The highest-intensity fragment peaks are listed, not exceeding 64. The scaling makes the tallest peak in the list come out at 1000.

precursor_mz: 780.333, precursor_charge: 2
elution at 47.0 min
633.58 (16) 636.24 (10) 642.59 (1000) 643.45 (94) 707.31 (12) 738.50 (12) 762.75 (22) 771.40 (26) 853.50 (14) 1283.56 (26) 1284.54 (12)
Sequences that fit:
1. FEPM(+15.99)DAN(+0.98)GEELYK 85%
Molecular formula: C68H98N14O26S
Calculated monoisotopic mass: 1558.6497 Da
Bonds covered: 3 of 12
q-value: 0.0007
Protein match: Elongation factor G (fusA, A0A1M5ZRX4)
Observed mass: 1558.651 Da
Labelled peaks:
636.24 b(5)
642.59 y(11)++
707.31 b(6)
771.40 precursor-H2O++
1283.56 y(11)
1284.54 y(11) 13C

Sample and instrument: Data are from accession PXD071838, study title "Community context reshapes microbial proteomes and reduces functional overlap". Digested with trypsin. MS2 fragmentation method: CID. The fragment scans are low resolution (about ±0.5 m/z).